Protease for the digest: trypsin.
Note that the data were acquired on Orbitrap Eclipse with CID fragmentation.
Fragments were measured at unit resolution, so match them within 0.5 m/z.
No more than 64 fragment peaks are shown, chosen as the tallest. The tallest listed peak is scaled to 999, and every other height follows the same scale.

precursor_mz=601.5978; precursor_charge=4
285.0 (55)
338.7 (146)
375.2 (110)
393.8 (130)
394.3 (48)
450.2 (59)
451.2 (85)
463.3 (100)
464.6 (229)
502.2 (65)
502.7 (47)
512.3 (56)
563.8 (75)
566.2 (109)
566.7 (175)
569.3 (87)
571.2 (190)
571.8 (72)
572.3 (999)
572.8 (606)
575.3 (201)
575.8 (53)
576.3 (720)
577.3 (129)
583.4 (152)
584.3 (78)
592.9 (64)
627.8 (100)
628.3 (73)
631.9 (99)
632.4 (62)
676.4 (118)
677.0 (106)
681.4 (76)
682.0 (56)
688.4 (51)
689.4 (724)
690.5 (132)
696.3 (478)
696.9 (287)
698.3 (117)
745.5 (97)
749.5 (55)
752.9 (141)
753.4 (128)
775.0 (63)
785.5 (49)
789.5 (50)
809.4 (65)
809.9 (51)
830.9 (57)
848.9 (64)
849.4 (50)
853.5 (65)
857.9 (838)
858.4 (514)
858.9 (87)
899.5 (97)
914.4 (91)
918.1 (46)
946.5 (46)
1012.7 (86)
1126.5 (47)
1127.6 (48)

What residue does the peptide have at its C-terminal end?
Arginine (R)

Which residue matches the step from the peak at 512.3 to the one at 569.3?
Difference 57.0, in line with glycine (G) (residue mass 57.0).

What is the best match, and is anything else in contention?
(+304.21)-SALLPLLHLVQSEEGHVTR (99%)

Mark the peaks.
y3 at 375.2, y4 at 512.3, y5 at 569.3, y6 at 698.3, y8 at 914.4, y10^2+ at 571.2, y11^2+ at 627.8, y12^2+ at 696.3, y12^3+ at 464.6, y13^2+ at 752.9, y15^2+ at 857.9, y15^3+ at 572.3, b2 at 463.3, b3 at 576.3, b4 at 689.4, b5^2+ at 393.8, b6 at 899.5, b7 at 1012.7, b8^2+ at 575.3, b9^2+ at 631.9, b11^2+ at 745.5, b13^2+ at 853.5, b14^2+ at 918.1, b15^2+ at 946.5, y15-18^2+ at 848.9, b3 M+1 at 577.3, b4 M+1 at 690.5